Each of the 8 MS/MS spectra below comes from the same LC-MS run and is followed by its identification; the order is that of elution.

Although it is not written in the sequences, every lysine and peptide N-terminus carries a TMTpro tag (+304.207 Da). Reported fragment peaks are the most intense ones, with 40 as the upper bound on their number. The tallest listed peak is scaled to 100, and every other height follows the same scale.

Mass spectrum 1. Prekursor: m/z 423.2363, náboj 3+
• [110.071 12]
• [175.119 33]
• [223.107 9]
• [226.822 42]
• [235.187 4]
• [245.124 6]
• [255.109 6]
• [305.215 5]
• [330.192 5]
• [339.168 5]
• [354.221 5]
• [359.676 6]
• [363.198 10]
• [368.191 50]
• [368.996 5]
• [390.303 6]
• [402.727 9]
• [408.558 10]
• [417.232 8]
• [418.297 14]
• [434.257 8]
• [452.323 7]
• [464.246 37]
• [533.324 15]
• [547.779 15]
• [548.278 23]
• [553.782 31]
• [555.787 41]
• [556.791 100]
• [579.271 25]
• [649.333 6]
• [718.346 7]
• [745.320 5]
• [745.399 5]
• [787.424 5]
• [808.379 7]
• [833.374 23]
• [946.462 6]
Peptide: IDRDTTSR
Certainty: 99%
Neutral mass: 1266.687 Da
Fragment matches: y1 (175.119), y2-NH3 (245.124), cleaved tag (305.215), y6-NH3++ (359.676), y3 (363.198), y6++ (368.191), a1 (390.303), b4++ (402.727), precursor-H2O+++ (417.232), b1 (418.297), y4 (464.246), b2 (533.324), y5 (579.271), y6-NH3 (718.346), b4-NH3 (787.424), y7-NH3 (833.374)

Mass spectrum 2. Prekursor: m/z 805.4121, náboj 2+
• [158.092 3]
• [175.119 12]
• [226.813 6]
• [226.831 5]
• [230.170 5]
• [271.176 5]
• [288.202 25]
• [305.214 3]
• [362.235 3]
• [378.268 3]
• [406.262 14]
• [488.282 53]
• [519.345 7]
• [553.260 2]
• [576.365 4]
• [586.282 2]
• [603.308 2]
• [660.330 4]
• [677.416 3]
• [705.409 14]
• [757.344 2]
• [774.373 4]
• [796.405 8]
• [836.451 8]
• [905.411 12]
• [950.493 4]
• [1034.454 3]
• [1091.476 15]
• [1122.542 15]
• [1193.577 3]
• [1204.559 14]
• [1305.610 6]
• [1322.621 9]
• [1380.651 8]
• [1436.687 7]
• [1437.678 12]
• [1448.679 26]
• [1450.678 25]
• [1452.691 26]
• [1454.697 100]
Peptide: TLGEMNGDAELR
Certainty: 99%
Neutral mass: 1608.810 Da
Fragment matches: y1-NH3 (158.092), y1 (175.119), y2-NH3 (271.176), y2 (288.202), cleaved tag (305.214), a1 (378.268), b1 (406.262), y4 (488.282), b2 (519.345), b3 (576.365), y5-NH3 (586.282), y5 (603.308), y6 (660.330), a4 (677.416), b4 (705.409), y7-NH3 (757.344), y7 (774.373), precursor-H2O++ (796.405), b5 (836.451), y8 (905.411), b6 (950.493), y9 (1034.454), y10 (1091.476), b8 (1122.542), b9 (1193.577), y11 (1204.559), b10 (1322.621)

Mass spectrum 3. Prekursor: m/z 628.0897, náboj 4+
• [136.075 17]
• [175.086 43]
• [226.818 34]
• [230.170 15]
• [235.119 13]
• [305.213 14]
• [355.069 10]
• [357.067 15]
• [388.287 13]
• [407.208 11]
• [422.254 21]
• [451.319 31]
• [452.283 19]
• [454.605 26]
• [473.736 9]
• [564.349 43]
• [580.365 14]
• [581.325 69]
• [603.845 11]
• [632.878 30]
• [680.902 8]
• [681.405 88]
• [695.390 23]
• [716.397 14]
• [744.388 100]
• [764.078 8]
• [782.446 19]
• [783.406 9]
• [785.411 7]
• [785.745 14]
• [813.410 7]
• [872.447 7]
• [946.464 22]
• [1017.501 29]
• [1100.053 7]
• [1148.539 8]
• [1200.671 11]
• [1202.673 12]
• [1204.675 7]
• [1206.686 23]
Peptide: FEYW[+15.9949]AMPHKDEK
Certainty: 95%
Neutral mass: 2508.330 Da
Fragment matches: imm. Y (136.075), PH internal (235.119), cleaved tag (305.213), y5+++ (422.254), y1 (451.319), b1 (452.283), y6+++ (454.605), y4++ (564.349), y2 (580.365), b2 (581.325), y5++ (632.878), y6++ (681.405), y3 (695.390), a3 (716.397), b3 (744.388), y8++ (782.446), b4 (946.464), b5 (1017.501), b6 (1148.539)

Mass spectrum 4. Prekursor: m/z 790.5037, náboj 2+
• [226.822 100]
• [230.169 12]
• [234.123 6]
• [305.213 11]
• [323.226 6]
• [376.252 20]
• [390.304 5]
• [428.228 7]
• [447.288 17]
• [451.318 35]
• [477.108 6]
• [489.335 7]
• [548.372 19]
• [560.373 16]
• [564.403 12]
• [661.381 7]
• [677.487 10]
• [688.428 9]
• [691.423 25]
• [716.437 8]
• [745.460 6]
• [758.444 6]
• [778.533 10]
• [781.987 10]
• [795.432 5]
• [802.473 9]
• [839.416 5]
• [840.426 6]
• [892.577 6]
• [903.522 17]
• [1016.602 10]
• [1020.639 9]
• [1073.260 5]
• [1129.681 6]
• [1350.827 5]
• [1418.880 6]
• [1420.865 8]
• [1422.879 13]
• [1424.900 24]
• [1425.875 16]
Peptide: AALQNTILK
Certainty: 99%
Neutral mass: 1578.993 Da
Fragment matches: cleaved tag (305.213), b1 (376.252), b2 (447.288), y1 (451.318), b3 (560.373), y2 (564.403), y3 (677.487), b4 (688.428), y4 (778.533), precursor-NH3++ (781.987), b5 (802.473), y5 (892.577), b6 (903.522), b7 (1016.602), y6 (1020.639), b8 (1129.681)

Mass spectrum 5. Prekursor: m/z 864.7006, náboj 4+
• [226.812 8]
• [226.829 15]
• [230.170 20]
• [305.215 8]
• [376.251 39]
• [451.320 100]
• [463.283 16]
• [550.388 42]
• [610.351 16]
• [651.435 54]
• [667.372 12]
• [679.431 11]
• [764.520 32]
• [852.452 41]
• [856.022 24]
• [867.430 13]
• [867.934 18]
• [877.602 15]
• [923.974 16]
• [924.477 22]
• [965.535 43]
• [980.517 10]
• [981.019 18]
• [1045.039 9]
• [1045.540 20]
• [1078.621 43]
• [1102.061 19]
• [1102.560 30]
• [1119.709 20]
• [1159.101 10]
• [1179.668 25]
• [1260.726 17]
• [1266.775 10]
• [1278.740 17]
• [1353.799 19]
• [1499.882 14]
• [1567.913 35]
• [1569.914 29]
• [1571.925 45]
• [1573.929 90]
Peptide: AVIESENSAERDQLLENLQEGM[+15.9949]EVK
Certainty: 90%
Neutral mass: 3454.773 Da
Fragment matches: cleaved tag (305.215), b1 (376.251), y1 (451.320), y2 (550.388), y3 (679.431), b13++ (867.430), b13++ isotope (867.934), b14++ (923.974), b14++ isotope (924.477), b15++ (980.517), b15++ isotope (981.019), b16++ (1045.039), b16++ isotope (1045.540), b17++ (1102.061), b17++ isotope (1102.560)
Likely co-fragmented peptide: ASFGGQIITVK [z=2] - b2 (463.283), b3 (610.351), y3 (651.435), b4 (667.372), y4 (764.520), b6 (852.452), y5 (877.602), b7 (965.535), b8 (1078.621), y8 (1119.709), b9 (1179.668), y9 (1266.775), b10 (1278.740), y10 (1353.799)

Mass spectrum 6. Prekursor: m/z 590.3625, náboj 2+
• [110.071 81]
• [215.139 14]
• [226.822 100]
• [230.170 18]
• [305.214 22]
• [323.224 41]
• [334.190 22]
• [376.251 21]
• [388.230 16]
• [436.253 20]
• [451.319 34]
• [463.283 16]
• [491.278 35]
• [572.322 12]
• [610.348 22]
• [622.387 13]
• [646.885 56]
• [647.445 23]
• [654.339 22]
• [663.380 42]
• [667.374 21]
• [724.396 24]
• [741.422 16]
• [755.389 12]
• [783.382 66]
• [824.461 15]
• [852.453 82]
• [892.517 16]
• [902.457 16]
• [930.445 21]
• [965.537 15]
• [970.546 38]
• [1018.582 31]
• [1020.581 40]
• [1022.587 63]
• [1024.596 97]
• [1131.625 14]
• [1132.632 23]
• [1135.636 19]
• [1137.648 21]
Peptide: GFLAQALR
Certainty: 90%
Neutral mass: 1178.710 Da
Fragment matches: cleaved tag (305.214), b3 (622.387), b6 (892.517)

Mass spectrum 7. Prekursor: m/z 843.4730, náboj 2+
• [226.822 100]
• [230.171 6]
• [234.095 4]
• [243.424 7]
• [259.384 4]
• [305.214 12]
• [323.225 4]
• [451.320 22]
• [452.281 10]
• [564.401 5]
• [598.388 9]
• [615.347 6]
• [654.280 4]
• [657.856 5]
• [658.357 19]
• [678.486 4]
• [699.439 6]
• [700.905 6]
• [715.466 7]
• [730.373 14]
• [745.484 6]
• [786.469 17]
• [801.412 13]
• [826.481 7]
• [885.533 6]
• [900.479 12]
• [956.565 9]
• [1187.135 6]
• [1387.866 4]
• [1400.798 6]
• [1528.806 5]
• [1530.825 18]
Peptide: FYDAVSTFK
Certainty: 99%
Neutral mass: 1684.931 Da
Fragment matches: cleaved tag (305.214), y1 (451.320), b1 (452.281), y2 (598.388), b2 (615.347), y3 (699.439), b3 (730.373), y4 (786.469), b4 (801.412), y5 (885.533), b5 (900.479), y6 (956.565)

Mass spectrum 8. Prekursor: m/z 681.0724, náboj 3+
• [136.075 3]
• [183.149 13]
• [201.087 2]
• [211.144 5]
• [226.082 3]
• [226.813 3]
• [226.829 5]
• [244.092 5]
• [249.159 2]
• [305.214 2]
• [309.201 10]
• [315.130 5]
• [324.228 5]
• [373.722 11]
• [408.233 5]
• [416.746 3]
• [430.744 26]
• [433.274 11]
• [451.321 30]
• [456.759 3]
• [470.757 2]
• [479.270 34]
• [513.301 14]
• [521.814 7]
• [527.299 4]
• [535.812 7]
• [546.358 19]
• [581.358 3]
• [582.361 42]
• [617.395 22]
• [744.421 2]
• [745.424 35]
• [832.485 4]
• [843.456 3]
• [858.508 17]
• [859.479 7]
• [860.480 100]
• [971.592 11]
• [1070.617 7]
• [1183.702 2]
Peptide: QIAENPILLYMK
Certainty: 99%
Neutral mass: 2040.195 Da
Fragment matches: imm. Y (136.075), PI-CO internal (183.149), AE internal (201.087), PI internal (211.144), EN-H2O internal (226.082), EN internal (244.092), cleaved tag (305.214), AEN internal (315.130), PIL internal (324.228), b1 (433.274), y1 (451.321), b2 (546.358), y2 (582.361), b3 (617.395), y3 (745.424), a5 (832.485), b5-NH3 (843.456), y4 (858.508), b5 (860.480), y5 (971.592), b7 (1070.617), b8 (1183.702)

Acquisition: Digestion enzyme: trypsin. What were the spectra measured on? Orbitrap Fusion Lumos.